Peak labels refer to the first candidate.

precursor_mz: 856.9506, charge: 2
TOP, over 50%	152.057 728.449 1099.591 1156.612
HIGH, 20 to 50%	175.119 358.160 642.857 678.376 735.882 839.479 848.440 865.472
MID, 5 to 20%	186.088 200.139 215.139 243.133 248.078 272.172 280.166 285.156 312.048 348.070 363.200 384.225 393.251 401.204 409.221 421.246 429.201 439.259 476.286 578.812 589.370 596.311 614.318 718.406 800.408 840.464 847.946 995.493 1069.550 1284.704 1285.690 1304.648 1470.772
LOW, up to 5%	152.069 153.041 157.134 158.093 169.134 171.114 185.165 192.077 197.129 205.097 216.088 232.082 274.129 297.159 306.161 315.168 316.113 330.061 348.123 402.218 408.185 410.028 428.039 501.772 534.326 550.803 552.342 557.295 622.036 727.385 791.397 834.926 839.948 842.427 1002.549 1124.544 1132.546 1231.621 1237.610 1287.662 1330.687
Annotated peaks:
* 158.093 = y1-NH3
* 175.119 = y1
* 200.139 = internal-AK
* 215.139 = a2
* 243.133 = b2
* 315.168 = internal-DAK
* 316.113 = internal-EDA
* 358.160 = b3
* 363.200 = y3
* 401.204 = a4
* 429.201 = b4
* 476.286 = y4
* 501.772 = y8 2+
* 557.295 = b5
* 578.812 = y10 2+
* 589.370 = y5
* 596.311 = b6-H2O
* 614.318 = b6
* 642.857 = y11 2+
* 678.376 = y12 2+
* 718.406 = y6
* 727.385 = y13-NH3 2+
* 735.882 = y13 2+
* 791.397 = y14-H2O 2+
* 800.408 = y14 2+
* 847.946 = prec-H2O 2+
* 848.440 = b8
* 865.472 = y7
* 995.493 = b9
* 1002.549 = y8
* 1099.591 = y9
* 1124.544 = b10
* 1156.612 = y10
* 1237.610 = b11
* 1284.704 = y11
* 1470.772 = y13
Match: IEDAKGPHFEILSTR
Posterior probability: 0.99
PTMs: none
Calculated monoisotopic mass: 1711.8893 Da
Precursor mass error: -1.6 ppm
Explained intensity: 62%
Bonds covered: 13 of 14
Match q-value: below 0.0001
Protein: 3-oxoacyl-[acyl-carrier-protein] synthase III (fabH-1, Q5LUY4)
Location: 213-227
Taxon: Ruegeria pomeroyi
Precursor neutral mass: 1711.887 Da
Order not fixed by the main ion series: S13-T14

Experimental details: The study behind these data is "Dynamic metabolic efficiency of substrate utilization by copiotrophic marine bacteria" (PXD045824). Species listed for the study: Alteromonas macleodii and Ruegeria pomeroyi DSS-3. Digestion protease: trypsin. MS used: Orbitrap Fusion.